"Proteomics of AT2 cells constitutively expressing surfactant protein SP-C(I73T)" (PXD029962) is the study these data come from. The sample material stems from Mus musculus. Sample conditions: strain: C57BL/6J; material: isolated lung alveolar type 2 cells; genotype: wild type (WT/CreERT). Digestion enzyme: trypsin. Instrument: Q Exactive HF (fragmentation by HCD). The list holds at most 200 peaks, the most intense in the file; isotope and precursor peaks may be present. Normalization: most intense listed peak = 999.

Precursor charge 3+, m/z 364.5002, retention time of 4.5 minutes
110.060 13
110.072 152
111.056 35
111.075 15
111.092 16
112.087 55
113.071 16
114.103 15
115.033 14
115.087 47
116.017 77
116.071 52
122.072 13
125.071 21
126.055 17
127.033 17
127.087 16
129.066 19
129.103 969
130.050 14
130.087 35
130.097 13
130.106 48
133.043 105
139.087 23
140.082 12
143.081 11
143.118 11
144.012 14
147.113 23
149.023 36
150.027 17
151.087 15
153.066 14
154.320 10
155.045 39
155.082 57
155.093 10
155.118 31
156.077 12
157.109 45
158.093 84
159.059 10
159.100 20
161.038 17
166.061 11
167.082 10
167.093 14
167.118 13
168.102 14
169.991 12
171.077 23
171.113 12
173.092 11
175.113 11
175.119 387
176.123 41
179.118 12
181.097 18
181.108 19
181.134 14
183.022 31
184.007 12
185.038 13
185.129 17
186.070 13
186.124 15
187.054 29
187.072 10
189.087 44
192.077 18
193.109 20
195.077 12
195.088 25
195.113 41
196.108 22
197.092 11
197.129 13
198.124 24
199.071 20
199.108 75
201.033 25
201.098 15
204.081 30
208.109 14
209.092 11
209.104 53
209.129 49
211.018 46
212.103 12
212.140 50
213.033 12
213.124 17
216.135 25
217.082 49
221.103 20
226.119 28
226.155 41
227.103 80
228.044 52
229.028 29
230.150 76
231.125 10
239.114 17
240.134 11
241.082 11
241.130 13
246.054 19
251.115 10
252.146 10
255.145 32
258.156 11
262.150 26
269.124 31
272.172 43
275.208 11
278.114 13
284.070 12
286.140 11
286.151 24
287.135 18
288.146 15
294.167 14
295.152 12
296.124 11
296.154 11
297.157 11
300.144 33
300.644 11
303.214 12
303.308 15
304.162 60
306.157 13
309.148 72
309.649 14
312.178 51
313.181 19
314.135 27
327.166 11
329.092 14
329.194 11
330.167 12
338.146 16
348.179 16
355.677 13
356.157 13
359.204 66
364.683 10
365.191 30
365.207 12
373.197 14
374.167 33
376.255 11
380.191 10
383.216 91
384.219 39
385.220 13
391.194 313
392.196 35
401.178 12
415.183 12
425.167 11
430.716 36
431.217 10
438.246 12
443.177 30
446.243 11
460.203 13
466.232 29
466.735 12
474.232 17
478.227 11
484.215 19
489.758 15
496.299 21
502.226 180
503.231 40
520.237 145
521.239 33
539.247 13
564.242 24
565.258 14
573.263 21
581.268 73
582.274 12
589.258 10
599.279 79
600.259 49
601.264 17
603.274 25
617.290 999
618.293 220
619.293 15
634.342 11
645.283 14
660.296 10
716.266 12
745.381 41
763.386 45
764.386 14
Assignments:
m/z 175.119: y1 +R
m/z 272.172: y2 +P
m/z 359.204: y3 +S
m/z 474.232: y4 +D
m/z 603.274: y5 +E
m/z 380.191: y6²⁺ +R
m/z 430.716: y7²⁺ +T
m/z 466.232: y8²⁺ +A
m/z 157.109: y1-H2O
m/z 158.093: y1-NH3
m/z 255.145: y2-NH3
m/z 600.259: b5-H2O
m/z 716.266: b6-NH3
m/z 133.043: a1
m/z 204.081: a2
m/z 112.087: imm(R-NH3)
m/z 176.123: y1 isotope
m/z 431.217: y7²⁺ isotope
m/z 466.735: y8²⁺ isotope
m/z 601.264: b5-H2O isotope
Candidate: C(cam)ATREDSPR [90%]
PTMs: carbamidomethylation on C1
Molecular formula: C41H70N16O17S
Monoisotopic mass: 1090.4826 Da
Matched intensity: 14%
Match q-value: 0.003
Species: Mus musculus
Observed mass: 1090.479 Da
Residues whose order the peaks leave open: none